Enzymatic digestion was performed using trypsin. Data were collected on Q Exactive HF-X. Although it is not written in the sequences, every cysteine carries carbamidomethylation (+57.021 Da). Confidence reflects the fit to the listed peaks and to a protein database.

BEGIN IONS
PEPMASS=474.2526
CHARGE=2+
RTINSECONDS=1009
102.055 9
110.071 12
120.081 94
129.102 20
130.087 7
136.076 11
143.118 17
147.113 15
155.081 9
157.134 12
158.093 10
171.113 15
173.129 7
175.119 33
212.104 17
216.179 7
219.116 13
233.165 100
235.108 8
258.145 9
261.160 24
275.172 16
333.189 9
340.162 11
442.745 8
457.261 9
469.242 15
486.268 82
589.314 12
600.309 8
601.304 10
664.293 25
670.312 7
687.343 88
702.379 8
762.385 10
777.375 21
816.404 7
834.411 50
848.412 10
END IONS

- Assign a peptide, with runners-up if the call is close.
    IFSNPNQK [0.99]

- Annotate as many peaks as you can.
  imm F at 120.081; y1-H2O+ at 129.102; y1-NH3+ at 130.087; y1+ at 147.113; internal-NP at 212.104; a2+ at 233.165; internal-FS at 235.108; y2-NH3+ at 258.145; b2+ at 261.160; y2+ at 275.172; internal-PNQ at 340.162; y4-NH3+ at 469.242; y4+ at 486.268; y5+ at 600.309; y6-NH3+ at 670.312; y6+ at 687.343; y7-H2O+ at 816.404; y7+ at 834.411

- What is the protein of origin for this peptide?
  Phosphate import ATP-binding protein PstB 1 (pstB1, P9WQL1, Mycobacterium tuberculosis), residues 240 to 247.

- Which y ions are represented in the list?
  y1, y2, y4, y5, y6 and y7.

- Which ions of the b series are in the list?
  b2.